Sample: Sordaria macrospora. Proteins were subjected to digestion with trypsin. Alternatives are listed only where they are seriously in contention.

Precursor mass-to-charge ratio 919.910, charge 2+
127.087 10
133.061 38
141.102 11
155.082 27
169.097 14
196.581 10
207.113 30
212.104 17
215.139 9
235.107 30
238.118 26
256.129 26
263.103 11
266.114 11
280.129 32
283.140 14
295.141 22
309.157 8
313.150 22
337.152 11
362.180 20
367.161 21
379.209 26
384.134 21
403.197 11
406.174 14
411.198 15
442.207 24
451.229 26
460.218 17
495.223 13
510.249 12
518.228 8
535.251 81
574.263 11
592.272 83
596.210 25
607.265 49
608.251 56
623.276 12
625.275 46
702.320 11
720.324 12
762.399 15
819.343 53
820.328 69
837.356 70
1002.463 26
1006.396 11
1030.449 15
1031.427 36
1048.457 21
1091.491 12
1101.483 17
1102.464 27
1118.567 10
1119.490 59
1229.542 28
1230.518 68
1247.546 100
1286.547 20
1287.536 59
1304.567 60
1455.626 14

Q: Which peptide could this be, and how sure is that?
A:
1. QLHMDPDPNAQGPASFN: almost certain, 99%

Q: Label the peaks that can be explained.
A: 127.087 -> GP-CO internal, 133.061 -> y1, 141.102 -> PA-CO internal, 155.082 -> GP internal, 169.097 -> PA internal, 207.113 -> SF-CO internal, 212.104 -> PN internal, 235.107 -> SF internal, 238.118 -> PAS-H2O internal, 256.129 -> PAS internal, 263.103 -> y2-NH3, 280.129 -> y2, 283.140 -> PNA internal, 313.150 -> GPAS internal, 362.180 -> b3-NH3, 367.161 -> y3, 379.209 -> b3, 384.134 -> HMD internal, 403.197 -> PASF internal, 411.198 -> PNAQ internal, 495.223 -> PDPNA internal, 510.249 -> b4, 518.228 -> y5-NH3, 535.251 -> y5, 574.263 -> y6-H2O, 592.272 -> y6, 607.265 -> b5-H2O, 608.251 -> b5-NH3, 623.276 -> PDPNAQ internal, 625.275 -> b5, 702.320 -> y7-H2O, 720.324 -> y7, 819.343 -> b7-H2O, 820.328 -> b7-NH3, 837.356 -> b7, 1002.463 -> y10, 1030.449 -> b9-H2O, 1031.427 -> b9-NH3, 1048.457 -> b9, 1091.491 -> a10, 1101.483 -> b10-H2O, 1102.464 -> b10-NH3, 1119.490 -> b10, 1229.542 -> b11-H2O, 1230.518 -> b11-NH3, 1247.546 -> b11, 1286.547 -> b12-H2O, 1287.536 -> b12-NH3, 1304.567 -> b12, 1455.626 -> b14-NH3

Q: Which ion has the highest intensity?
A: m/z: 1247.546 | Ion: b11 | Description: the first 11 residues (QLHMDPDPNAQ), charge 1+

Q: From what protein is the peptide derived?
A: Pre-mRNA-processing factor 39 (SMACR_04574, A0A8S9A5R6), residues 573 to 589.